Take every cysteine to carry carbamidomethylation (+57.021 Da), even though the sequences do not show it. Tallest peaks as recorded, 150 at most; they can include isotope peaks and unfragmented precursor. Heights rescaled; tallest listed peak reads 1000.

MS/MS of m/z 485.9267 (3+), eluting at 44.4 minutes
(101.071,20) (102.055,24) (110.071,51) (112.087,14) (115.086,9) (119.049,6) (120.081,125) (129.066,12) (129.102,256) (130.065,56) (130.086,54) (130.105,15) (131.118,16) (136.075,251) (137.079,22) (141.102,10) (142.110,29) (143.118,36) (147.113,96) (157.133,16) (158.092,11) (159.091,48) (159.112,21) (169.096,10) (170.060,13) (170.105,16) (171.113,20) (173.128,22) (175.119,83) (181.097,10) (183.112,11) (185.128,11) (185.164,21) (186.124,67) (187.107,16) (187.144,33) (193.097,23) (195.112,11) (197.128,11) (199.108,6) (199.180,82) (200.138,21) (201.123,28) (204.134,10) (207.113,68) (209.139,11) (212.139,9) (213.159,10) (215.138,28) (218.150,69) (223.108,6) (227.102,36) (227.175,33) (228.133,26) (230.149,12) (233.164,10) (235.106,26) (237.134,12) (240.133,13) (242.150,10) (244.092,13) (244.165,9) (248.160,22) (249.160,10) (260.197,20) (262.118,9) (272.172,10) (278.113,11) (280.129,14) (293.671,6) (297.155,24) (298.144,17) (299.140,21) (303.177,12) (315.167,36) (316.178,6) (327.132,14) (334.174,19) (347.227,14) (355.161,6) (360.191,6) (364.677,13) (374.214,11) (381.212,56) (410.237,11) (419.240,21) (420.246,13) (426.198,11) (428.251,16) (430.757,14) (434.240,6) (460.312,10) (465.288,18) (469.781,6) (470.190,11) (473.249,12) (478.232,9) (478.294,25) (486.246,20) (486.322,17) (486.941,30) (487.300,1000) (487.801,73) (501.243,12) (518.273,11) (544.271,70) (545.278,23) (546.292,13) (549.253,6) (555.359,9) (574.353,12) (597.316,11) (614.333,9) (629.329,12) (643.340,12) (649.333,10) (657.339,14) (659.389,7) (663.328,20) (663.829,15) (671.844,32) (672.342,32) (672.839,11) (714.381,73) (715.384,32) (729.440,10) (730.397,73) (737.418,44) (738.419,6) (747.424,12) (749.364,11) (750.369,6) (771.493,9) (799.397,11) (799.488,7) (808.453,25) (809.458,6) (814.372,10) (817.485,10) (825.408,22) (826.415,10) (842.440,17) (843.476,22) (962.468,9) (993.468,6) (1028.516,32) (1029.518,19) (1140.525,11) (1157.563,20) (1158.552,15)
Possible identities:
* IGKEWQGIYYAK | confident
Mods: none; Calculated monoisotopic mass: 1454.7558 Da; Explained intensity: 34%; Bonds covered: 10 of 11; Protein match: High affinity cAMP-specific and IBMX-insensitive 3',5'-cyclic phosphodiesterase 8A (PDE8A, O60658); Location: 282-293; Organism: Homo sapiens
Annotated peaks: 101.071 is immonium Q; 102.055 is immonium E; 129.102 is y1-H2O+; 130.086 is y1-NH3+; 130.105 is y1-H2O+ M+1; 136.075 is immonium Y; 137.079 is immonium Y M+1; 141.102 is b3-H2O++; 143.118 is a2+; 147.113 is y1+; 159.091 is immonium W; 171.113 is b2+; 200.138 is y2-H2O+; 201.123 is y2-NH3+; 218.150 is y2+; 297.155 is GKE-H2O internal; 315.167 is GKE internal; 334.174 is GIY internal; 381.212 is y3+; 410.237 is b4-H2O+; 428.251 is b4+; 501.243 is GKEW internal; 544.271 is y4+; 545.278 is y4+ M+1; 614.333 is b5+; 643.340 is y10++; 663.328 is y11-NH3++; 663.829 is y11-NH3++ M+1; 671.844 is y11++; 672.342 is y11++ M+1; 672.839 is y11++ M+2; 714.381 is y6+; 715.384 is y6+ M+1; 825.408 is y7-NH3+; 826.415 is y7-NH3+ M+1; 842.440 is y7+; 1028.516 is y8+; 1029.518 is y8+ M+1; 1140.525 is y9-NH3+; 1157.563 is y9+

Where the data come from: The sample derives from Homo sapiens. Sample details: material: ejaculated spermatozoa. Proteolysis was carried out with trypsin. Fragmentation technique: HCD.